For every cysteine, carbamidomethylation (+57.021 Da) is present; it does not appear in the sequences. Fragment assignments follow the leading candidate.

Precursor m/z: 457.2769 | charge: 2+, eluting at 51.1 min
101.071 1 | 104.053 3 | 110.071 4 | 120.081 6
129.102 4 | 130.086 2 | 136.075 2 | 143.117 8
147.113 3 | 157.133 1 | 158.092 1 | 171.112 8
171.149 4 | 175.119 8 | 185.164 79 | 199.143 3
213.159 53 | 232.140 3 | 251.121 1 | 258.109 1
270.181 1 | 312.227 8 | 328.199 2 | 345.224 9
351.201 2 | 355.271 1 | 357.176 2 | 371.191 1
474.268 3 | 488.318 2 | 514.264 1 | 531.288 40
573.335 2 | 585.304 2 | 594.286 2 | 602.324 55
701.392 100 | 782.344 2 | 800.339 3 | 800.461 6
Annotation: y1+ (175.119) | y2+ (232.140) | y3+ (345.224) | y4+ (474.268) | y5+ (531.288) | y6+ (602.324) | y7+ (701.392) | y7++ (351.201) | y8+ (800.461) | b2+ (213.159) | b3+ (312.227) | y1-NH3+ (158.092) | y3-NH3+ (328.199) | y5-NH3+ (514.264) | y6-NH3+ (585.304) | a2+ (185.164) | internal VA-CO (143.117) | internal VA (171.112) | internal VV-CO (171.149) | internal VV (199.143) | internal AGE (258.109) | internal VVA (270.181) | internal VAGE (357.176) | internal AGEL (371.191)
What it could be:
- LVVAGELGR (0.99)
Modifications: none; Molecular formula: C40H72N12O12; Theoretical neutral mass: 912.5393 Da; Share of listed intensity explained: 91%; Bond coverage: 8 of 8; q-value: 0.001; Precursor neutral mass: 912.539 Da; Residues the ladder does not order: none

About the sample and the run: Species sampled: Marchantia polymorpha. Sample conditions: run type: fraction series; material: thallus with rhizoids; pooled conditions: Tak-1, Tak-2, Mpfer-1, Mpmri-1; extract: strong cation exchange fractionation; fraction: SCX fraction 8. The protease here was trypsin. How were the spectra acquired? On Q Exactive Plus, using HCD.